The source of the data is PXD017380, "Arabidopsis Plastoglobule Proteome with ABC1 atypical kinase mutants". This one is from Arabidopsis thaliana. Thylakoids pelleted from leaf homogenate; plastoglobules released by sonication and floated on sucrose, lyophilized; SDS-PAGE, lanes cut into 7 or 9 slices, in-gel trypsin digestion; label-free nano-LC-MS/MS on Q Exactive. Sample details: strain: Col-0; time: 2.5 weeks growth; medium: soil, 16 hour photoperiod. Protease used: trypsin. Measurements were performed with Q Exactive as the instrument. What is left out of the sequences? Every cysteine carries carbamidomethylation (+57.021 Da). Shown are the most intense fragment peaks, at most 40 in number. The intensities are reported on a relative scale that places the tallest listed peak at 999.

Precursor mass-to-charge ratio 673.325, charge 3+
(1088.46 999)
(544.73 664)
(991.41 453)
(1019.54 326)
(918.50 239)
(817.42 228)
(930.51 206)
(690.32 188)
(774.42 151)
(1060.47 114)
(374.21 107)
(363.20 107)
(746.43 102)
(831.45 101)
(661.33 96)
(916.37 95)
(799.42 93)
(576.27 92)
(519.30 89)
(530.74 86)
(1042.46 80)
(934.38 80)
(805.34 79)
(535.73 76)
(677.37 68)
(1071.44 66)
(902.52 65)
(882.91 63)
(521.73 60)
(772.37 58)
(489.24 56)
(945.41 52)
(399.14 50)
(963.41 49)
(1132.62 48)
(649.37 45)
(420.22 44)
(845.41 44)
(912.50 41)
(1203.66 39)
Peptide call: VGPPPAPSGGLPGT(+27.99)DNSDQAR
Probability correct: 90%
Explained intensity: 68%
Cleavages seen: 11 of 20
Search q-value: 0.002
Residues the ladder does not order: V1-P3, P4-A6, P7-G10, Q19-R21
Marked peaks: [(363.20, "PPPA internal"), (374.21, "y3"), (489.24, "y4"), (519.30, "b6"), (535.73, "y10-H2O++"), (544.73, "y10++"), (576.27, "y5"), (690.32, "y6"), (799.42, "b10-H2O"), (805.34, "y7"), (817.42, "b10"), (882.91, "y18++"), (902.52, "a11"), (912.50, "b11-H2O"), (916.37, "y8-H2O"), (930.51, "b11"), (934.38, "y8"), (991.41, "y9"), (1071.44, "y10-NH3"), (1088.46, "y10")]